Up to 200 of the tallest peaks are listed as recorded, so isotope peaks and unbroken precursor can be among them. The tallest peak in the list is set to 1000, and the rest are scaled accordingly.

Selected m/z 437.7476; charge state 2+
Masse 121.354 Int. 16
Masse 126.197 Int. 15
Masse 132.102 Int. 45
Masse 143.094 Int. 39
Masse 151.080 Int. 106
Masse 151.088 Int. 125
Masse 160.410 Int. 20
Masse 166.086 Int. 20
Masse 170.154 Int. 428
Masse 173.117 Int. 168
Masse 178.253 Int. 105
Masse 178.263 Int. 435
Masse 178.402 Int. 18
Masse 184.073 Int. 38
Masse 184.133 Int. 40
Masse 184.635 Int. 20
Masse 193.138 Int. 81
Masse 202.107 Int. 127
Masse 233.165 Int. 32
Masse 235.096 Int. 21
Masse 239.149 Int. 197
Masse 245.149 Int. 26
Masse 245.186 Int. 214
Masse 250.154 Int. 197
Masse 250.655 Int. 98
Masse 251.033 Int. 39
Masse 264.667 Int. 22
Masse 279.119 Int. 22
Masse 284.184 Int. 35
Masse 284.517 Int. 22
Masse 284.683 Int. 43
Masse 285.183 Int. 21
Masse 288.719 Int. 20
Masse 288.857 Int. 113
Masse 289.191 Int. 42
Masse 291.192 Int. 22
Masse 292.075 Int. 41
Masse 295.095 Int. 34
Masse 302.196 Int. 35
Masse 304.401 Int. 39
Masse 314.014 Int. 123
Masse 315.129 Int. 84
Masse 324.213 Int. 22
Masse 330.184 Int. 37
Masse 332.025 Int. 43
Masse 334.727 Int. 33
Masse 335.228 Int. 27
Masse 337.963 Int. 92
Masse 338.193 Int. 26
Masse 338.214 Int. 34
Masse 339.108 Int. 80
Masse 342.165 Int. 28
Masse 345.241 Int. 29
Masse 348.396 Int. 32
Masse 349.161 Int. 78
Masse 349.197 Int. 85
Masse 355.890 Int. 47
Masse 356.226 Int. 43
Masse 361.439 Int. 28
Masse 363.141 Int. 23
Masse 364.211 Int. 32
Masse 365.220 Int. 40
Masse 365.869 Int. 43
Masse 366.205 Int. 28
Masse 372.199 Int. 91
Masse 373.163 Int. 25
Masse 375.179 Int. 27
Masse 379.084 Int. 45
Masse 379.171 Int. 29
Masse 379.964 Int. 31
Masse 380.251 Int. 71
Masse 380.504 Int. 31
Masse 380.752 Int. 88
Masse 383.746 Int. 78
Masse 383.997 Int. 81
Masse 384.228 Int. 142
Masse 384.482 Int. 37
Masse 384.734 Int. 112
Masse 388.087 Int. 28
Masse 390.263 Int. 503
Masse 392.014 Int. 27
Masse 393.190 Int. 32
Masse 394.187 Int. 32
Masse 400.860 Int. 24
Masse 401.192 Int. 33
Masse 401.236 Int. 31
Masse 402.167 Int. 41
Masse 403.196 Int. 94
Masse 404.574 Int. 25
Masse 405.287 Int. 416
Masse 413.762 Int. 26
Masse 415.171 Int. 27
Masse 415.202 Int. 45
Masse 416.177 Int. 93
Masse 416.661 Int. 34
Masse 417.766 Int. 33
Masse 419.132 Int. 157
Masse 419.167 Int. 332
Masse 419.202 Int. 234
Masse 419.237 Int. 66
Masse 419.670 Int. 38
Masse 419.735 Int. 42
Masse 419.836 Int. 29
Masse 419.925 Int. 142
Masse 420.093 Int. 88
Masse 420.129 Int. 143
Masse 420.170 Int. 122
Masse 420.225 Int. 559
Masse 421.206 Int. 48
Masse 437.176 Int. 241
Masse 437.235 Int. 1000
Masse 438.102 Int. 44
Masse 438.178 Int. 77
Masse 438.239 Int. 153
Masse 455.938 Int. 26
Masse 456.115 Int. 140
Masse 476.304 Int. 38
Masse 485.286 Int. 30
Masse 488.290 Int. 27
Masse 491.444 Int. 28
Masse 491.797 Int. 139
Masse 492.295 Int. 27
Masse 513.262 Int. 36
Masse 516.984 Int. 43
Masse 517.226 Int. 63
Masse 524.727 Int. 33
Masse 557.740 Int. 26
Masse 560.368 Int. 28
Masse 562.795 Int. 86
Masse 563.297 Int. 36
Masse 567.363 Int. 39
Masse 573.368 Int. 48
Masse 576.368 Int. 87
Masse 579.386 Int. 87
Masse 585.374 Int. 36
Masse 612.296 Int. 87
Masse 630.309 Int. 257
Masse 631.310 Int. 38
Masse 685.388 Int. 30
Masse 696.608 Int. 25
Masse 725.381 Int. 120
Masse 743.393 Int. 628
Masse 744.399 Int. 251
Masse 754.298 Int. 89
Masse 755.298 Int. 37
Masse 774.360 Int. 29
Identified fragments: 132.102 = y1; 245.186 = y2; 315.129 = b4; 416.177 = b5; 517.226 = b6; 560.368 = y5; 612.296 = b7-H2O; 630.309 = b7; 631.310 = b7 isotope; 725.381 = b8-H2O; 743.393 = b8; 744.399 = b8 isotope
Candidates:
1) GAADTTIIL (confidence 98%)
Elemental formula: C38H67N9O14
Monoisotopic mass: 873.4807 Da
Backbone bonds with an ion: 5 of 8
Source protein: Peroxisomal multifunctional enzyme type 2 (HSD17B4, P51659)
Location: 682-690
Species: Homo sapiens
Measured neutral mass: 873.481 Da
Order not fixed by the main ion series: G1-D4

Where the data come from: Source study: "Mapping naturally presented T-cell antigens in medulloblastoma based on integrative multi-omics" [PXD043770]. Organism of origin: Homo sapiens. Recorded for this sample: material: brain tumor tissue; clinical group: medulloblastoma; extract: HLA class I immunoprecipitation (W6/32). Note that the peptides were measured with no protease digestion. Instrument = Orbitrap Fusion Lumos; fragmentation = CID.